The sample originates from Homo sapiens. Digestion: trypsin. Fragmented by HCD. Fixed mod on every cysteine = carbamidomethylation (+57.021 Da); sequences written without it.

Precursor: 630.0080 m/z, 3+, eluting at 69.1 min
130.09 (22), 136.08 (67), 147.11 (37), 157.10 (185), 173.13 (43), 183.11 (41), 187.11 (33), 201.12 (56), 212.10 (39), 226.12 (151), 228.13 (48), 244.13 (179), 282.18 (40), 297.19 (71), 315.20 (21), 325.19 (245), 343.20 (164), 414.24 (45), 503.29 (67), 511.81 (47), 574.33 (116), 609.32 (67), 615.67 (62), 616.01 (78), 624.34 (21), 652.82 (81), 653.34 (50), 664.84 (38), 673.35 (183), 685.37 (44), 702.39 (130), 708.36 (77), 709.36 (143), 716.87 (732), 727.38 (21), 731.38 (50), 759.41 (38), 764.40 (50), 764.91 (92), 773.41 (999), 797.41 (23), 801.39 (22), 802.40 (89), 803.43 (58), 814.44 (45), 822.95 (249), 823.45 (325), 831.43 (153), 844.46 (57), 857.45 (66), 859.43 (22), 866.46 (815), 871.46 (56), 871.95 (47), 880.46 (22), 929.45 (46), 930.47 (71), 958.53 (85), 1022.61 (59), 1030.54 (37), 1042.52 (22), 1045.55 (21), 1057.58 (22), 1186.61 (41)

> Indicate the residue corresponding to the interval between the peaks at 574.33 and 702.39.
The match is glutamine (Q): gap 128.06, residue mass 128.06.

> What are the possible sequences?
[Carbamyl]-LSVLSQRMVEQAAREK, almost certain

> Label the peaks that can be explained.
147.11 is y1, 503.29 is y4, 574.33 is y5, 702.39 is y6, 831.43 is y7, 609.32 is y10²⁺, 673.35 is y11²⁺, 716.87 is y12²⁺, 773.41 is y13²⁺, 822.95 is y14²⁺, 866.46 is y15²⁺, 157.10 is b1, 244.13 is b2, 343.20 is b3, 414.24 is b7²⁺, 958.53 is b8, 1057.58 is b9, 1186.61 is b10, 871.46 is b15²⁺, 130.09 is y1-NH3, 685.37 is y6-NH3, 664.84 is y11-NH3²⁺, 708.36 is y12-NH3²⁺, 764.40 is y13-H2O²⁺, 764.91 is y13-NH3²⁺, 814.44 is y14-NH3²⁺, 857.45 is y15-H2O²⁺, 226.12 is b2-H2O, 325.19 is b3-H2O, 315.20 is a3, 624.34 is precursor-NH3³⁺, 173.13 is internal-LS-CO, 183.11 is internal-LS-H2O, 187.11 is internal-SV, 201.12 is internal-LS, 823.45 is y14²⁺ isotope